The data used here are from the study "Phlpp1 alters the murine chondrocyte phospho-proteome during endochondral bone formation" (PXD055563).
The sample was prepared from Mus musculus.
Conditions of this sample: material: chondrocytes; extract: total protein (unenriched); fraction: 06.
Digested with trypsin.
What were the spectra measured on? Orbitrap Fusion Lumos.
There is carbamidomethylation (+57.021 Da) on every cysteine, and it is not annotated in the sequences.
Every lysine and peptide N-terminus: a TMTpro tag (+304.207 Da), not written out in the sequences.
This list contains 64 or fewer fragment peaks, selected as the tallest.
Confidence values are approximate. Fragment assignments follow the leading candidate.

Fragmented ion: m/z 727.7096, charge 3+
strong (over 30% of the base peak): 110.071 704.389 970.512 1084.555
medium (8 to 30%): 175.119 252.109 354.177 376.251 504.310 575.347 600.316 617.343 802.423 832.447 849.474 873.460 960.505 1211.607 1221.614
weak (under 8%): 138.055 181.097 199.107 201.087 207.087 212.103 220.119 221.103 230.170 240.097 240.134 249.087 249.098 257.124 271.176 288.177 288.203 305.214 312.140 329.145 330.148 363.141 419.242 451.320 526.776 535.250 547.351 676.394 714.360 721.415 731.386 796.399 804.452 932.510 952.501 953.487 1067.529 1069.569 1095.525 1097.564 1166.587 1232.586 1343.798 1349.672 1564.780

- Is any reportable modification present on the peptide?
  No.

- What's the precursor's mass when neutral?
  Using (m/z − 1.00728) × 3, the mass is 2180.107 Da.

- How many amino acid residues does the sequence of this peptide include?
  The peptide has 17 residues.

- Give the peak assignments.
  y1 175.119, y2 288.203, y3 419.242, y5 617.343, y6 731.386, y7 802.423, y8 873.460, y9 970.512, y10 1084.555, y11 1221.614, y12 1349.672, b1 376.251, b2 504.310, b3 575.347, b4 704.389, b5 832.447, b6 960.505, b7 1097.564, b8 1211.607, b12 1564.780, y2-NH3 271.176, y5-NH3 600.316, y6-NH3 714.360, y9-H2O 952.501, y9-NH3 953.487, y10-NH3 1067.529, a3 547.351, a4 676.394, a5 804.452, a6 932.510, a7 1069.569, int PT-H2O 181.097, int PT 199.107, int AE 201.087, int NP 212.103, int PAA 240.134, int HN 252.109, int QQ 257.124, int QAE 329.145, int PTM 330.148, int NPAA 354.177, imm. H 110.071, whole tag 305.214

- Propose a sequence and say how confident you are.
  AQAEQQHNPAANPTMIR
Certainty: confident

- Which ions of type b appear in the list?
  b1, b2, b3, b4, b5, b6, b7, b8 and b12.